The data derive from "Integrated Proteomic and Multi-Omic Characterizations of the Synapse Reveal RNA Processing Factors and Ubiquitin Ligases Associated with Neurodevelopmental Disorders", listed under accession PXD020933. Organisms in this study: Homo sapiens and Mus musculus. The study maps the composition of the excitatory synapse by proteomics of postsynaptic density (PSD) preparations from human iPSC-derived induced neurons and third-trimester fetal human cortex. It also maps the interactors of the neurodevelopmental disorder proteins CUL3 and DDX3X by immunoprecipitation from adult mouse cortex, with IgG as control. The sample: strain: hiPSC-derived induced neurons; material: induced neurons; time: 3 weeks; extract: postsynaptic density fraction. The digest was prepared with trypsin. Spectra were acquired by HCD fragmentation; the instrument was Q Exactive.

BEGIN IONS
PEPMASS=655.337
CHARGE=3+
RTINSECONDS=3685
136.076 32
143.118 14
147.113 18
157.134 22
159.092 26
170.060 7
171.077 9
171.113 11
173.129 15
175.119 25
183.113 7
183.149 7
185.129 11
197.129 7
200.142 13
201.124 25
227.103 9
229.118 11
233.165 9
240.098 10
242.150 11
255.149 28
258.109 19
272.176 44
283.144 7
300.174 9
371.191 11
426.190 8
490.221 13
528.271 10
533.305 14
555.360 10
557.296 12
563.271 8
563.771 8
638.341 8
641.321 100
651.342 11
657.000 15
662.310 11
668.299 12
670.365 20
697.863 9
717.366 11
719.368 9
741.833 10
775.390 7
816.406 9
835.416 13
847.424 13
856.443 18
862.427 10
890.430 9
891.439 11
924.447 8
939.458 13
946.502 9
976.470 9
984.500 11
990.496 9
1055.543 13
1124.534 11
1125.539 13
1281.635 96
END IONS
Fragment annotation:
  175.119 y1 +R
  719.368 y6
  847.424 y7 +Q
  946.502 y8 +V
  717.366 y12^2
  890.430 y15^2 +MQS
  185.129 b2 +AL
  816.406 y14-NH3^2
  157.134 a2
Interpretation: ALMQSLNM[Oxidation]LVQTEGKER
How sure: 0.80
Also possible: ALM[Oxidation]QSLNMLVQTEGKER, 0.10
The site of the modification is ambiguous.
Species: Homo sapiens
Neutral mass: 1962.989 Da